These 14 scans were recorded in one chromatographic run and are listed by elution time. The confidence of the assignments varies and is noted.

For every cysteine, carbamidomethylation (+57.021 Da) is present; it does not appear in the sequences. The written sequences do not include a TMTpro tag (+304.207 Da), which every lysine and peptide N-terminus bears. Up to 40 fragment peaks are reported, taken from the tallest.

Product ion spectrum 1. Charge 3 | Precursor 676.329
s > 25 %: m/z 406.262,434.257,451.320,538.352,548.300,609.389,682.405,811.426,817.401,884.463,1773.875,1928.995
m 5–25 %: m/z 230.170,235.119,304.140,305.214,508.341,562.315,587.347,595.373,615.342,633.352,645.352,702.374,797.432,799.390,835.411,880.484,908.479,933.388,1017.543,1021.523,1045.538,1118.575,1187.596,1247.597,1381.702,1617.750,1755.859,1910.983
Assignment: ENPPSPHS[Phospho]N[Deamidated]SSGK
ID confidence: medium, 80%
Next best: -
Precursor neutral mass: 2025.965 Da
Labelled peaks:
y1+	451.320
y2+	508.341
y3+	595.373
y4+	682.405
y5+	797.432
b1+	434.257
b2+	548.300
b3+	645.352
y9-H3PO4+	1187.596
y11-H3PO4+	1381.702
b5-H2O+	811.426
b6-H2O+	908.479
b7-H2O+	1045.538
b9-H3PO4+	1247.597
a1+	406.262
int(PH)	235.119
intact tag	305.214

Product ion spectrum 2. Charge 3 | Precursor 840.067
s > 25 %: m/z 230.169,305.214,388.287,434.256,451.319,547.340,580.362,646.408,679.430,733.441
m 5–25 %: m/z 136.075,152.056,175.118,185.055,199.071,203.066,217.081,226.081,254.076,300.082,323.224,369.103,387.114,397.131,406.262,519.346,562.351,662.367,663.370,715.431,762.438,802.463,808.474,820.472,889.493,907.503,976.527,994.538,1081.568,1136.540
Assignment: ELVSSSSSGSDSDS[Phospho]EVEK picked at isotope +1
ID confidence: very low, 35%
Next best: ELVSSSSSGSDS[Phospho]DSEVEK picked at isotope +1 [very low, 35%]; ELVSSSSSGS[Phospho]DSDSEVEK picked at isotope +1 [very low, 25%]
The site of the modification is ambiguous.
From protein: Activated RNA polymerase II transcriptional coactivator p15 (Sub1, P11031); Location: 6-23; Precursor neutral mass: 2517.179 Da (M+1 peak)
Labelled peaks under the best match:
y1+	451.319
y2+	580.362
y3+	679.430
y4+	808.474
b1+	434.256
b2+	547.340
b3+	646.408
b4+	733.441
b5+	820.472
b6+	907.503
b7+	994.538
b8+	1081.568
y2-H2O+	562.351
b4-H2O+	715.431
b5-H2O+	802.463
b6-H2O+	889.493
b7-H2O+	976.527
a1+	406.262
a2+	519.346
int(SD-H2O)	185.055
int(SD)	203.066
intact tag	305.214

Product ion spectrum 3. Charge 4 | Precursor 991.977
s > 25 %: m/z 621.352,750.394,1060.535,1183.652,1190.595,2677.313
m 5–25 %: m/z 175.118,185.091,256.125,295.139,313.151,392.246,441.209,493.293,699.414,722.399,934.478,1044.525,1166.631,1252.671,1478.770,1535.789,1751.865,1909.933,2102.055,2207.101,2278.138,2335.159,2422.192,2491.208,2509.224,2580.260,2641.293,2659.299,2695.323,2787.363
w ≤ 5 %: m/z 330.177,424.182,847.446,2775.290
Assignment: STQEPSQQPASSGASPLSASEGPES[Phospho]PGSSRPSVAGLR
ID confidence: high, 99%
Next best: -
Modified residues: phosphorylation on S25; Elemental formula: C154[13C]7H264N47[15N]2O65P; Monoisotopic mass: 3963.8772 Da; Share of listed intensity explained: 89%; From protein: PDZ and LIM domain protein 5 (Pdlim5, Q8CI51); Location: 308-344; Precursor neutral mass: 3963.879 Da; Order taken from the database: P9-S25, P26-R30, P31-L36
Labelled peaks:
y1+	175.118
y7+	699.414
y12+	1183.652
y29+	2775.290
b1+	392.246
b2+	493.293
b3+	621.352
b4+	750.394
b5+	847.446
b6+	934.478
b8+	1190.595
y12-NH3+	1166.631
y13-H3PO4+	1252.671
y15-H3PO4+	1478.770
y16-H3PO4+	1535.789
y18-H3PO4+	1751.865
y20-H3PO4+	1909.933
y22-H3PO4++	1060.535
y23-H3PO4+	2207.101
y24-H3PO4+	2278.138
y25-H3PO4+	2335.159
y26-H3PO4+	2422.192
y27-H3PO4+	2509.224
y28-H3PO4+	2580.260
y29-H3PO4+	2677.313
b7-H2O+	1044.525
a4+	722.399
int(PS)	185.091
int(PSQ-H2O)	295.139
int(PSQ)	313.151
int(PSQQ)	441.209

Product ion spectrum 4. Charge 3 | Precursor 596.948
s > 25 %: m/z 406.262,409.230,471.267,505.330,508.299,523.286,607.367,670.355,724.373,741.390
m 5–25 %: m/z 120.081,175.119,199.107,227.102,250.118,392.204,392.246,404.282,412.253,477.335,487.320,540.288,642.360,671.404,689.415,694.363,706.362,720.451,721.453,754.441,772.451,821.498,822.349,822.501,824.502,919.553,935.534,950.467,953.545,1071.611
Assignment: SMFAPEPSS[Phospho]PGAAR
ID confidence: fairly high, 95%
Next best: -
Modified residues: phosphorylation on S9; Elemental formula: C68[13C]7H119N18[15N]2O26PS; Monoisotopic mass: 1787.8238 Da; Share of listed intensity explained: 33%; From protein: GTP-binding protein 1 (Gtpbp1, O08582); Location: 17-30; Precursor neutral mass: 1787.822 Da; Order taken from the database: P5-E6, P7-S9, P10-A13
Labelled peaks:
y1+	175.119
y5+	471.267
y8+	822.349
b1+	392.246
b2+	523.286
b3+	670.355
b4+	741.390
y6-H3PO4+	540.288
y8-H3PO4+	724.373
y10-H3PO4+	950.467
a3+	642.360
immonium F	120.081

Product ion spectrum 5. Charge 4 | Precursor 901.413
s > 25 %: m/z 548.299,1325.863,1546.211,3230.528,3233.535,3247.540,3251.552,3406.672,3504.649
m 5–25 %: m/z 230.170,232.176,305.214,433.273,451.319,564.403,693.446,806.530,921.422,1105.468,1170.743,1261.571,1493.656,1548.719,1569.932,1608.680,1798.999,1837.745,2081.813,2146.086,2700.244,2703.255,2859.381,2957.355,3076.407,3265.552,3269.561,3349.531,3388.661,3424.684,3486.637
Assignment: QN[Deamidated]GS[Phospho]NDSDRY[Phospho]SDNDEDSKIELK
ID confidence: fairly high, 90%
Next best: -
Modified residues: deamidation on N2, phosphorylation on S4 and phosphorylation on Y10; Elemental formula: C124[13C]21H233N33[15N]6O62P2; Monoisotopic mass: 3601.6280 Da; Share of listed intensity explained: 27%; From protein: Lamina-associated polypeptide 2, isoforms beta/delta/epsilon/gamma (Tmpo, Q61029); Location: 173-194; Precursor neutral mass: 3601.623 Da; Order taken from the database: G3-D12, N13-D14, E15-D16, S17-K18
Labelled peaks:
y1+	451.319
y2+	564.403
y3+	693.446
y4+	806.530
y6+	1325.863
y8+	1569.932
y10+	1798.999
b1+	433.273
b2+	548.299
y17-NH3+	2700.244
y20-H3PO4+	2957.355
b8-H3PO4+	1105.468
b9-H3PO4+	1261.571
intact tag	305.214

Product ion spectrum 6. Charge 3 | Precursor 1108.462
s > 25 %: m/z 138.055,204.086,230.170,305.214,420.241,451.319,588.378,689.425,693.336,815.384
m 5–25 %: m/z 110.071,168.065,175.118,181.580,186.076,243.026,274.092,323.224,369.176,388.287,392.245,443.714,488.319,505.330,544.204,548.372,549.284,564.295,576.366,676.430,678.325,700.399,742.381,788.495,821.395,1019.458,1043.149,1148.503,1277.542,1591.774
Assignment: DGSEQT[Phospho]DEEAEGPFS[Phospho]DDEMVTHK picked at isotope +2
ID confidence: high, 99%
Next best: -
Modified residues: phosphorylation on T6 and phosphorylation on S15; Elemental formula: C119[13C]14H205N29[15N]4O59P2S; Monoisotopic mass: 3320.3602 Da; Share of listed intensity explained: 50%; From protein: Receptor expression-enhancing protein 3 (Reep3, Q99KK1); Location: 195-217; Precursor neutral mass: 3322.364 Da (M+2 peak); Order taken from the database: G2-S3, T6-M19
Labelled peaks:
y1+	451.319
y2+	588.378
y3+	689.425
y4+	788.495
b1+	420.241
b3+	564.295
b4+	693.336
b5+	821.395
y11-H3PO4+	1591.774
b7-H3PO4+	1019.458
b8-H3PO4+	1148.503
b9-H3PO4+	1277.542
a1+	392.245
immonium H	110.071
intact tag	305.214

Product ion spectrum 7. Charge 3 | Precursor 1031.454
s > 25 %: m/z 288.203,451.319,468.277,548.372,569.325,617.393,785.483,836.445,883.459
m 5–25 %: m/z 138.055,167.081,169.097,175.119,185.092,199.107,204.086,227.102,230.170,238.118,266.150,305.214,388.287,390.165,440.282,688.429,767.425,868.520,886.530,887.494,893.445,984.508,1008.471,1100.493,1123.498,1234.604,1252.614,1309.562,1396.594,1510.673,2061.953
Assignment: YTPTS[Phospho]PS[Phospho]YSPSSPEYTPAS[Phospho]PK
ID confidence: medium, 70%
Next best: YTPTS[Phospho]PSY[Phospho]SPSSPEYTPAS[Phospho]PK [very low, 20%]
The site of the modification is ambiguous.
From protein: DNA-directed RNA polymerase II subunit RPB1 (Polr2a, P08775); Location: 1839-1859; Precursor neutral mass: 3091.340 Da
Labelled peaks under the best match:
y1+	451.319
y2+	548.372
y5+	883.459
y6+	984.508
b1+	468.277
b2+	569.325
b4+	767.425
y3-H3PO4+	617.393
y4-H3PO4+	688.429
y5-H3PO4+	785.483
y6-H3PO4+	886.530
b5-H3PO4+	836.445
b7-H3PO4+	1100.493
a1+	440.282
int(SP-H2O)	167.081
int(PA)	169.097
int(SP)	185.092
int(TP)	199.107
int(PE)	227.102
int(PEY)	390.165
intact tag	305.214

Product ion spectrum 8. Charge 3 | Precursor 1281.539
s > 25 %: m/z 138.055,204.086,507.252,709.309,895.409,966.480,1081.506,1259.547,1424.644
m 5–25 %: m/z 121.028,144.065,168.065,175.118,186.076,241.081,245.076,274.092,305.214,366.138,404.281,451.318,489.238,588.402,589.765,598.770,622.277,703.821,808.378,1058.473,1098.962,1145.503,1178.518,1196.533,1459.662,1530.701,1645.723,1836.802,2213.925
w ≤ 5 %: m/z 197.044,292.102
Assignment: RSSSEDDDLDVES[Phospho]DFDDASINSYSVSDGSTSR picked at isotope +1
ID confidence: high, 99%
Next best: -
Modified residues: phosphorylation on S13; Elemental formula: C145[13C]7H235N40[15N]2O72P; Monoisotopic mass: 3840.5932 Da; Share of listed intensity explained: 72%; From protein: Chromodomain-helicase-DNA-binding protein 4 (Chd4, Q6PDQ2); Location: 300-331; Precursor neutral mass: 3841.595 Da (M+1 peak); Order taken from the database: R1-D6, L9-D10, V11-D16, S19-I20, G28-S31
Labelled peaks:
y1+	175.118
y5+	507.252
y6+	622.277
y7+	709.309
y8+	808.378
y9+	895.409
y10+	1058.473
y11+	1145.503
y12+	1259.547
y14+	1459.662
y15+	1530.701
y16+	1645.723
b6+	966.480
b7+	1081.506
b8+	1196.533
b8++	598.770
b10+	1424.644
y5-H2O+	489.238
b8-H2O+	1178.518
b8-H2O++	589.765
b10-H2O++	703.821
b14-H3PO4+	1836.802
b17-H3PO4+	2213.925
int(ED)	245.076
intact tag	305.214

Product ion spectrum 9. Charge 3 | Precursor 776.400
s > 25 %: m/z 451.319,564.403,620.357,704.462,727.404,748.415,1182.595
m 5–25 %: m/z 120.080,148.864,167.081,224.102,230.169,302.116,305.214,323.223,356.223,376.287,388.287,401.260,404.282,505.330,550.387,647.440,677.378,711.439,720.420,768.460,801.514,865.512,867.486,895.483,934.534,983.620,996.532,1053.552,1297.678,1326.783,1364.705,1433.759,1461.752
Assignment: VTN[Deamidated]GAFTGEIS[Phospho]PGM[Oxidation]IK
ID confidence: medium, 75%
Next best: -
Precursor neutral mass: 2326.178 Da
Labelled peaks:
y1+	451.319
y2+	564.403
y3+	711.439
y3++	356.223
y4+	768.460
y5+	865.512
b1+	404.282
b2+	505.330
b3+	620.357
b4+	677.378
b5+	748.415
b6+	895.483
b7+	996.532
b8+	1053.552
b9+	1182.595
y3-CH4SO+	647.440
y4-CH4SO+	704.462
y5-CH4SO+	801.514
y6-H3PO4+	934.534
b11-H3PO4+	1364.705
b12-H3PO4+	1461.752
a1+	376.287
a5+	720.420
a6+	867.486
int(PGM[Oxidation])	302.116
immonium F	120.080
intact tag	305.214

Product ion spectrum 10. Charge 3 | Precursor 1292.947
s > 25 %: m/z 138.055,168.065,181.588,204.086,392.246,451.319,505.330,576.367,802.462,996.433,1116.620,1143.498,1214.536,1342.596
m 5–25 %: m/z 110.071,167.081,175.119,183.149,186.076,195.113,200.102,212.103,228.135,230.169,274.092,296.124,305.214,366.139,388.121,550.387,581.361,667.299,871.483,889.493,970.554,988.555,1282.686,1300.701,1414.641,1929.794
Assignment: SLAPESVQTT[Phospho]PPAPSAQQTWAQAFGGSQGSSSSSR picked at isotope +2
ID confidence: medium, 65%
Next best: SLAPESVQT[Phospho]TPPAPSAQQTWAQAFGGSQGSSSSSR picked at isotope +2 [very low, 10%]; SLAPESVQTTPPAPS[Phospho]AQQTWAQAFGGSQGSSSSSR picked at isotope +2 [very low, 5%]
The site of the modification is ambiguous.
From protein: MKIAA4127 protein (Bltp3a, Q570Z6); Location: 354-388; Precursor neutral mass: 3875.819 Da (M+2 peak)
Labelled peaks under the best match:
y1+	175.119
y7+	667.299
y11+	996.433
y12+	1143.498
y13+	1214.536
y14+	1342.596
b1+	392.246
b2+	505.330
b3+	576.367
b5+	802.462
b6+	889.493
b7+	988.555
b8+	1116.620
b6-H2O+	871.483
b7-H2O+	970.554
b10-H3PO4+	1300.701
int(PP)	195.113
int(AQ)	200.102
int(VQ)	228.135
intact tag	305.214

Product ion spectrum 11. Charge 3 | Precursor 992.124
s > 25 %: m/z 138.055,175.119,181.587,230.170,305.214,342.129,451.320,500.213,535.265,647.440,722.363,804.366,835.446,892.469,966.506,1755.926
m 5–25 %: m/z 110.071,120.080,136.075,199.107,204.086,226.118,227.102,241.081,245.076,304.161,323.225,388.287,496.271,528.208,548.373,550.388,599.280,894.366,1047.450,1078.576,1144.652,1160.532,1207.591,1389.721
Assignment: SESGGLGVSM[Oxidation]VEYVLSSS[Phospho]PGDSCLR picked at isotope +1
ID confidence: medium, 65%
Next best: SESGGLGVSM[Oxidation]VEYVLSS[Phospho]SPGDSCLR picked at isotope +1 [very low, 15%]; SESGGLGVSM[Oxidation]VEYVLS[Phospho]SSPGDSCLR picked at isotope +1 [very low, 10%]
The site of the modification is ambiguous.
From protein: Pumilio homolog 1 (Pum1, Q80U78); Location: 212-236; Precursor neutral mass: 2973.350 Da (M+1 peak)
Labelled peaks under the best match:
y1+	175.119
y4+	535.265
y7+	804.366
b5+	722.363
b6+	835.446
b7+	892.469
b9+	1078.576
y10-H3PO4+	1047.450
y11-H3PO4+	1160.532
b10-H2O+	1207.591
b12-CH4SO+	1389.721
immonium Y	136.075
intact tag	305.214

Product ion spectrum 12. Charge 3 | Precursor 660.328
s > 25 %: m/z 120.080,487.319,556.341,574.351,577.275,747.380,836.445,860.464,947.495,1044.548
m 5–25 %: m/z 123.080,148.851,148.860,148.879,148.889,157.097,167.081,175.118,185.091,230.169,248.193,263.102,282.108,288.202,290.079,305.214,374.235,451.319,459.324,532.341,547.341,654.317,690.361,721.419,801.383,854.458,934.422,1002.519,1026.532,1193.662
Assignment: S[Phospho]LSFDPSLGLCELR picked at isotope +1
ID confidence: high, 99%
Next best: -
Modified residues: phosphorylation on S1; Elemental formula: C77[13C]7H138N19[15N]2O29PS; Monoisotopic mass: 1976.9603 Da; Share of listed intensity explained: 77%; From protein: E3 ubiquitin-protein ligase Mdm2 (Mdm2, P23804); Location: 183-196; Precursor neutral mass: 1977.962 Da (M+1 peak); Order taken from the database: S1-D5, C11-E12
Labelled peaks:
y1+	175.118
y2+	288.202
y4+	577.275
y5+	690.361
y6+	747.380
y7+	860.464
y8+	947.495
y9+	1044.548
b5+	934.422
y9-H2O+	1026.532
b2-H3PO4+	487.319
b3-H3PO4+	574.351
b4-H3PO4+	721.419
b4-H2O+	801.383
b5-H3PO4+	836.445
parent-NH3+++	654.317
int(PS-CO)	157.097
int(PS-H2O)	167.081
int(PS)	185.091
int(FD)	263.102
int(CE)	290.079
immonium F	120.080
intact tag	305.214

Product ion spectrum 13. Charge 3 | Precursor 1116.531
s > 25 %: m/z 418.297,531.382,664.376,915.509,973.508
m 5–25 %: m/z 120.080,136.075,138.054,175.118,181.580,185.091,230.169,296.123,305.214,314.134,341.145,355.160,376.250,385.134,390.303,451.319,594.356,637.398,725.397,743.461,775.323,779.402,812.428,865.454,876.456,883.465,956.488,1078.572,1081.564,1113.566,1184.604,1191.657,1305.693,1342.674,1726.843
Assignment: LLPN[Deamidated]GDY[Phospho]LNMSPSEAGTAGTPPDFSAALR
ID confidence: fairly high, 90%
Next best: -
Modified residues: deamidation on N4 and phosphorylation on Y7; Elemental formula: C137[13C]7H225N34[15N]2O51PS; Monoisotopic mass: 3346.5753 Da; Share of listed intensity explained: 73%; From protein: Insulin receptor substrate 2 (Irs2, P81122); Location: 752-780; Precursor neutral mass: 3346.571 Da; Order taken from the database: P3-N4, G5-D6, Y7-T20, F24-L28
Labelled peaks:
y1+	175.118
y6+	664.376
y7+	779.402
y8+	876.456
y9+	973.508
b1+	418.297
b2+	531.382
b4+	743.461
b6+	915.509
y9-NH3+	956.488
y11-H2O+	1113.566
y12-H2O+	1184.604
y14-H2O+	1342.674
y18-H2O+	1726.843
a1+	390.303
int(SP)	185.091
int(PSE-H2O)	296.123
int(PSE)	314.134
int(PN[Deamidated]GD)	385.134
immonium F	120.080
immonium Y	136.075
intact tag	305.214

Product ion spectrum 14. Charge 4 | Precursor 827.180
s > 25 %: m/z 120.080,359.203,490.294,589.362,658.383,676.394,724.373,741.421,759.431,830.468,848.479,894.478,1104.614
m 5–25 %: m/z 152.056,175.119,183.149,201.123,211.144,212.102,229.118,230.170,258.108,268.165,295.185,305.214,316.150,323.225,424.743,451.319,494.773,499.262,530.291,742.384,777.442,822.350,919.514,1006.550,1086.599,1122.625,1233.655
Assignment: GQVSTAASALSLDLQEVEPLGLPQAS[Phospho]PSR
ID confidence: high, 99%
Next best: -
Modified residues: phosphorylation on S26; Elemental formula: C133[13C]7H235N36[15N]2O51P; Monoisotopic mass: 3304.6877 Da; Share of listed intensity explained: 77%; From protein: Enhancer of mRNA-decapping protein 4 (Edc4, Q3UJB9); Location: 702-730; Precursor neutral mass: 3304.691 Da; Order taken from the database: G1-Q2, A9-L22, P23-S26, P27-S28
Labelled peaks:
y1+	175.119
y3+	359.203
y7+	822.350
b2+	490.294
b3+	589.362
b4+	676.394
b5+	777.442
b6+	848.479
b7+	919.514
b8+	1006.550
y5-H3PO4+	499.262
y7-H3PO4+	724.373
y9-H3PO4+	894.478
y11-H3PO4+	1104.614
y12-H3PO4+	1233.655
b4-H2O+	658.383
b5-H2O+	759.431
b6-H2O+	830.468
int(PL-CO)	183.149
int(LS)	201.123
int(PL)	211.144
int(LD)	229.118
int(QE)	258.108
int(PLG)	268.165
int(SLD)	316.150
intact tag	305.214

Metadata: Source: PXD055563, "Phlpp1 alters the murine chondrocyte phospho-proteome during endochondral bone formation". The sample comes from Mus musculus. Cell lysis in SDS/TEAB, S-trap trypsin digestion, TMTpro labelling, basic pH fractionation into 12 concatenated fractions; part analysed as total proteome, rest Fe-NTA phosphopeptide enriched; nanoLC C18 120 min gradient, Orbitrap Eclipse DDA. Sample conditions: material: chondrocytes; extract: phosphopeptide enriched (Fe-NTA); fraction: 11. Peptides were produced with trypsin as the protease.